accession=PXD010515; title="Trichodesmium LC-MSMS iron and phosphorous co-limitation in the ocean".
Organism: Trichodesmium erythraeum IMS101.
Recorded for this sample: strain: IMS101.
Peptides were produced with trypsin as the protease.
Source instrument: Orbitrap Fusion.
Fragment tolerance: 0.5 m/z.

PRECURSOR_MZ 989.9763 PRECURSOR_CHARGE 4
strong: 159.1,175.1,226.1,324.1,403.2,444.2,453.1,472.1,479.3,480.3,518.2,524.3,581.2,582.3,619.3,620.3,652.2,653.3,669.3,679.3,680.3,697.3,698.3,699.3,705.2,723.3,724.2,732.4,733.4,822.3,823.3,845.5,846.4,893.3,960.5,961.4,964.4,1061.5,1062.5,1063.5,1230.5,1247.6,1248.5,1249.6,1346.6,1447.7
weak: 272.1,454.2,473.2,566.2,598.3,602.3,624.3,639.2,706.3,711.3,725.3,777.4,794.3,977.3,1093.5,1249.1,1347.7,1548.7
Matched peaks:
697.3,b7
1247.6,y10
1248.5,y10+i
698.3,b7+i
1061.5,y9
619.3,y5
845.5,y7
518.2,y4
403.2,y3
960.5,y8
1346.6,y11
732.4,y6
444.2,b4
961.4,y8+i
846.4,y7+i
524.3,b5-NH3
581.2,b6-NH3
159.1,imm W
620.3,y5+i
680.3,b7-NH3
1447.7,y12
175.1,y1
733.4,y6+i
679.3,b7-H2O
669.3,a7
639.2,b13^2
1548.7,y13
624.3,y10^2
598.3,b6
794.3,b8
1347.7,y11+i
777.4,b8-NH3
272.1,y2-H2O
602.3,y5-NH3
What it could be:
* MSPQPGVPPEEAGAAVAAESSTGTWTTVWTDLLTDLDR, highly likely
Mods: none
Chemical formula: C172H266N44O61S
Monoisotopic mass: 3955.8786 Da
Protein match: Ribulose bisphosphate carboxylase large chain (cbbL, Q10WH6)
Location: 43-80
Precursor neutral mass: 3955.876 Da